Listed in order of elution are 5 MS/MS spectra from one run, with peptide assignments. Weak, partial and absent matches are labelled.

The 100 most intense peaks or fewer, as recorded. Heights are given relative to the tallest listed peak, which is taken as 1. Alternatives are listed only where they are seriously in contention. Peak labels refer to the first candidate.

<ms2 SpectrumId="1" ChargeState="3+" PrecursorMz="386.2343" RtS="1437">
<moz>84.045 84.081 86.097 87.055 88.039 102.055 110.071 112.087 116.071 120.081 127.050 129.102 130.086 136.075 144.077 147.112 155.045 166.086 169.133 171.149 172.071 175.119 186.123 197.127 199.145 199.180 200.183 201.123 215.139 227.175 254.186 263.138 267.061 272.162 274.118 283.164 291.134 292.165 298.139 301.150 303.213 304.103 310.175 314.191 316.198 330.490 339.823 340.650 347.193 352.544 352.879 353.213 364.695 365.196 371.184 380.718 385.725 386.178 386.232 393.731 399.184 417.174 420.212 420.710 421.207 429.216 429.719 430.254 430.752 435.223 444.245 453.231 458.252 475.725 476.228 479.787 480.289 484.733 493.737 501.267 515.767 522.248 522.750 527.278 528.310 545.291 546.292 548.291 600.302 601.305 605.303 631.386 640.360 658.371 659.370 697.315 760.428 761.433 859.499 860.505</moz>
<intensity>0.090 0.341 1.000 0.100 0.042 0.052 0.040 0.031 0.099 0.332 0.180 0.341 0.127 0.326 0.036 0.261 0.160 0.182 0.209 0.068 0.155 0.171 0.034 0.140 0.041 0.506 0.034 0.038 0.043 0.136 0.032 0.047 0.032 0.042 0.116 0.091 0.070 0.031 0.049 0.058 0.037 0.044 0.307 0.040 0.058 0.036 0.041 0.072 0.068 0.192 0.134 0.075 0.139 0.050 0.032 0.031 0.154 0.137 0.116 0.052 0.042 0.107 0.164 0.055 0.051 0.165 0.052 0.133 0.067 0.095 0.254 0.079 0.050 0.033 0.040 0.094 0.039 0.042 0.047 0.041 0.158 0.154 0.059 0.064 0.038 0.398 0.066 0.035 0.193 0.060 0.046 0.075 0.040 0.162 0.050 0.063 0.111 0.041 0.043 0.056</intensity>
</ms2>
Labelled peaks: none made
Top hit: unassigned

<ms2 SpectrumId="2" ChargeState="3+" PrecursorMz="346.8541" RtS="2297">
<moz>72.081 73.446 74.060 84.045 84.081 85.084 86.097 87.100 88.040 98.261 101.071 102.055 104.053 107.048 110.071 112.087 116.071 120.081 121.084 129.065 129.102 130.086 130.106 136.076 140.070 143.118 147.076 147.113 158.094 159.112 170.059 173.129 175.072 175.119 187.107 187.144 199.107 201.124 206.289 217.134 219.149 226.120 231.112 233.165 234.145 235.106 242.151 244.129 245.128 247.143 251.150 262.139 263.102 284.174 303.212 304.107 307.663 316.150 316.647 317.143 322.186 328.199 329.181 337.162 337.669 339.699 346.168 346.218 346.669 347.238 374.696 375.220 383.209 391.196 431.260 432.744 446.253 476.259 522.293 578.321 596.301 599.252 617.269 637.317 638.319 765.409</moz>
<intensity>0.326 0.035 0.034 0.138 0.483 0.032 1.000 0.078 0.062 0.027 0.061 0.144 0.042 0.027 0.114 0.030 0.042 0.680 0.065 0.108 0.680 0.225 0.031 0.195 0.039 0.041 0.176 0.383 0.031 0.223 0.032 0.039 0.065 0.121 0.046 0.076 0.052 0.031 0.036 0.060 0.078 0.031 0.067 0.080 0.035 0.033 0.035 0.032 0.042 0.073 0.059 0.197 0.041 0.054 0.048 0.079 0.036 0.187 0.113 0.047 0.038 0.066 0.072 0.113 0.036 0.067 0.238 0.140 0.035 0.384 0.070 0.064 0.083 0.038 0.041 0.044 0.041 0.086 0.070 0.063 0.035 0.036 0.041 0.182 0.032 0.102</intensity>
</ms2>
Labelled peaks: none made
Top hit: unassigned

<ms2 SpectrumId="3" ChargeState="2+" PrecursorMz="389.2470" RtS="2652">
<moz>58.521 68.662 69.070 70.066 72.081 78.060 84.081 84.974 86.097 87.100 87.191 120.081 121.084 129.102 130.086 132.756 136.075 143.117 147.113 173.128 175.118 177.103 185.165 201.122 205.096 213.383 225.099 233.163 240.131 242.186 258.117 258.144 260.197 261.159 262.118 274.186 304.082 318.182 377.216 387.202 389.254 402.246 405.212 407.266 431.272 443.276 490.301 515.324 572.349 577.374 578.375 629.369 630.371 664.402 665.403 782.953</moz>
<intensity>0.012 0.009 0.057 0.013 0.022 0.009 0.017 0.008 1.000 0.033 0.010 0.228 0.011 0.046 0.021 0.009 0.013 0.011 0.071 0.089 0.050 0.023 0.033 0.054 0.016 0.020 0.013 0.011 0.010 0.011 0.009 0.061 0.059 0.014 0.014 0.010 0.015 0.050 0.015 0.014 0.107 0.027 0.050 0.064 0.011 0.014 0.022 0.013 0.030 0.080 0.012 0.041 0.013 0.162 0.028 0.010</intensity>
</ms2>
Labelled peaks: 147.11 (y1), 260.20 (y2), 407.27 (y3), 577.37 (y5), 664.40 (y6), 201.12 (b2), 258.14 (b3), 129.10 (y1-H2O), 130.09 (y1-NH3), 242.19 (y2-H2O), 389.25 (y3-H2O), 240.13 (b3-H2O), 173.13 (a2), 233.16 (int IF-CO), 261.16 (int IF), 318.18 (int GIF), 405.21 (int SGIF), 84.08 (Imm-K-NH3), 86.10 (Imm-L/I), 120.08 (Imm-F), 87.10 (Imm-L/I isotope), 121.08 (Imm-F isotope), 578.38 (y5 isotope), 665.40 (y6 isotope)
Top hit: ISGIFLK
Conf.: 85%
Modified residues: none
Backbone bonds with an ion: 6 of 6
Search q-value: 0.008

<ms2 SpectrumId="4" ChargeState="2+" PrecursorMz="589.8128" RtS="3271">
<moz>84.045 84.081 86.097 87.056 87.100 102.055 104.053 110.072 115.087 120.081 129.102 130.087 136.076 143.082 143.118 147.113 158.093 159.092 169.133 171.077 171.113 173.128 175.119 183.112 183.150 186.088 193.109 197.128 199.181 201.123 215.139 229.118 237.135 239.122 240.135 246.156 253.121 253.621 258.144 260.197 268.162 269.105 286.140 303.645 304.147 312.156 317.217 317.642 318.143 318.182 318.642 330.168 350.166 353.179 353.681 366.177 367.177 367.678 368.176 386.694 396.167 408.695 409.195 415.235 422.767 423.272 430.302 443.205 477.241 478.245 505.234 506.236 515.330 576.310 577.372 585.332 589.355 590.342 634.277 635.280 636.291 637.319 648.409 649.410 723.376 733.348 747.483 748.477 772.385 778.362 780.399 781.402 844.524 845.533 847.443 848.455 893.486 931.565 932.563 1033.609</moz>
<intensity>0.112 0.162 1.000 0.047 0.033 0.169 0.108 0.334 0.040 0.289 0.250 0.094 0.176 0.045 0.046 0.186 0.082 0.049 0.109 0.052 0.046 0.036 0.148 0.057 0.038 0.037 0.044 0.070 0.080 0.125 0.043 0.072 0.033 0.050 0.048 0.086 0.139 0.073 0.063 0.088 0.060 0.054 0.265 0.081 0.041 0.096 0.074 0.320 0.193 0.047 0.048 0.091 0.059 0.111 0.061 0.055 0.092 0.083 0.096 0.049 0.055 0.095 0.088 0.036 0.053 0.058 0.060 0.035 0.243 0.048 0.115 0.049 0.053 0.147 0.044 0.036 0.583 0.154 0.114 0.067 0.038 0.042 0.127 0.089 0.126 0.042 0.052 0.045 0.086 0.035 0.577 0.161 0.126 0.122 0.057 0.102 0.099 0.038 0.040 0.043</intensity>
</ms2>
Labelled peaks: 175.12 (y1), 477.24 (y5), 576.31 (y6), 723.38 (y7), 780.40 (y8), 893.49 (y9), 286.14 (b3), 158.09 (y1-NH3), 258.14 (a3), 318.18 (int IGF), 86.10 (Imm-L/I), 120.08 (Imm-F), 87.10 (Imm-L/I isotope), 478.25 (y5 isotope), 781.40 (y8 isotope)
Top hit: GDLIGFVGSTGR
Conf.: 95%
Modified residues: none
Backbone bonds with an ion: 6 of 11
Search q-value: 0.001
Probably co-isolated: HMVHEVTSPVAFLGIK [z=3] - 147.11 (y1), 260.20 (y2), 269.11 (b2), 317.22 (y3), 368.18 (b3), 430.30 (y4), 505.23 (b4), 577.37 (y5), 634.28 (b5), 648.41 (y6), 733.35 (b6), 844.52 (y8), 931.57 (y9)

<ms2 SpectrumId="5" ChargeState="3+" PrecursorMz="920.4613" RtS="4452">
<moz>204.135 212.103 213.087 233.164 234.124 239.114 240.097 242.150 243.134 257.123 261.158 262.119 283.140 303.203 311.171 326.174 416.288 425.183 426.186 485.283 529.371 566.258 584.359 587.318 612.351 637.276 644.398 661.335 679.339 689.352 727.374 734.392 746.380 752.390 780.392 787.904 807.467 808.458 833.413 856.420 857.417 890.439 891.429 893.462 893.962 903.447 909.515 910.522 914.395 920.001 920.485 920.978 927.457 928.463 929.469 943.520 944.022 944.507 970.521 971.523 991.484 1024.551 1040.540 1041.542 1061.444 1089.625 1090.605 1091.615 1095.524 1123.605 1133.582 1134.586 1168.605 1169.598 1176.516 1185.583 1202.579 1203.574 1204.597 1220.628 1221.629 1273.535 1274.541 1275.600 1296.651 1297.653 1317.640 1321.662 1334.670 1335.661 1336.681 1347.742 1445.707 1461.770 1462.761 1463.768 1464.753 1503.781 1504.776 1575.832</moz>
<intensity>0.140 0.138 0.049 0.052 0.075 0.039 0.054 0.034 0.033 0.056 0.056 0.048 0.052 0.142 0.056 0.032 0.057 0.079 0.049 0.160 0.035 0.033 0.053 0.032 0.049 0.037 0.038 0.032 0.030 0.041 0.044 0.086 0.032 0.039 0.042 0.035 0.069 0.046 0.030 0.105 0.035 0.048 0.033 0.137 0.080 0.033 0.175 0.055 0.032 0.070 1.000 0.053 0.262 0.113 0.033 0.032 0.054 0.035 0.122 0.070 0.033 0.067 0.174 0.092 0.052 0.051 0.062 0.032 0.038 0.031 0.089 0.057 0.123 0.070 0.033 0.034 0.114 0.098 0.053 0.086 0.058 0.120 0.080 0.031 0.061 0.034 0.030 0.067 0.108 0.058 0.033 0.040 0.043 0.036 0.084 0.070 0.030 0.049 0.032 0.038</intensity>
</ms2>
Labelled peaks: 485.28 (y4), 909.52 (y8), 1024.55 (y9), 1123.61 (y10), 243.13 (b2), 1185.58 (y23-H2O^2), 910.52 (y8 isotope)
Top hit: LEEAPTTLTNGSGSFMVDPDLVPVNR
Conf.: 90%
Modified residues: none
Backbone bonds with an ion: 5 of 25
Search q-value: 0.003
Probably co-isolated: FITHLDEALQQQNSYYYDLIVGK [z=3] - 204.14 (y2), 261.16 (b2), 303.20 (y3), 416.29 (y4), 529.37 (y5), 612.35 (b5), 644.40 (y6), 727.37 (b6), 807.47 (y7), 856.42 (b7), 927.46 (b8), 970.52 (y8), 1040.54 (b9), 1133.58 (y9), 1168.61 (b10), 1220.63 (y10), 1296.65 (b11), 1334.67 (y11)

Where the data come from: The sample derives from Maribacter sp. MAR_2009_72. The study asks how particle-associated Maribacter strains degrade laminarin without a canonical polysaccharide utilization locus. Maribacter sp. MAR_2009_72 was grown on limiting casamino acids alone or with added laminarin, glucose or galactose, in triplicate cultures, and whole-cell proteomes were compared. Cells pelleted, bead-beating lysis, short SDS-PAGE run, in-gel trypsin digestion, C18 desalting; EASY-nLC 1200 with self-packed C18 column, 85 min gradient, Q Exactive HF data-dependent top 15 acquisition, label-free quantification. Experimental condition: strain: MAR_2009_72 (DSM 29384); material: cells; medium: HaHa_100V with 0.3 g/L casamino acids; treatment: galactose; dose: 2 g/L; time: harvest at OD600 0.25. Peptides were produced with trypsin as the protease. Instrument: Q Exactive HF (fragmentation by HCD).